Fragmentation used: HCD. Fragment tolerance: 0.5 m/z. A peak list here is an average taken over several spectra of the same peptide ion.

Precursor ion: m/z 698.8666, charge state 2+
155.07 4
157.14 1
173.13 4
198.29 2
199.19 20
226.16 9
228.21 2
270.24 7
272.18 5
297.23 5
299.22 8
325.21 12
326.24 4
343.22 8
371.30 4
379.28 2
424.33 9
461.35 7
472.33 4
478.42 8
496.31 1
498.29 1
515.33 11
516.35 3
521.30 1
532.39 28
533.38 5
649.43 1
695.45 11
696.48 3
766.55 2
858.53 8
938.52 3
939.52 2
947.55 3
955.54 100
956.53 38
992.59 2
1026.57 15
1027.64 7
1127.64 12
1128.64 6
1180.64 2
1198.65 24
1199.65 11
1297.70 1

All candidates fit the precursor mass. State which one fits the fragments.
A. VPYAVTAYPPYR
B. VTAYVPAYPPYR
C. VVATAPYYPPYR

The answer is C, VVATAPYYPPYR. b and y ions matched in the spectrum: 5 for A, 6 for B and 13 for C.

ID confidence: 0.99
Matched peaks:
mz,ion
157.14,y1-H2O
199.19,b2
270.24,b3
343.22,a4
371.30,b4
424.33,b5-H2O
478.42,y7++
515.33,y4-NH3
516.35,y4-NH3 13C
532.39,y4
533.38,y4 13C
695.45,y5
696.48,y5 13C
858.53,y6
938.52,y7-NH3
939.52,y7-NH3 13C
955.54,y7
956.53,y7 13C
1026.57,y8
1027.64,y8 13C
1127.64,y9
1128.64,y9 13C
1180.64,y10-H2O
1198.65,y10
1199.65,y10 13C
1297.70,y11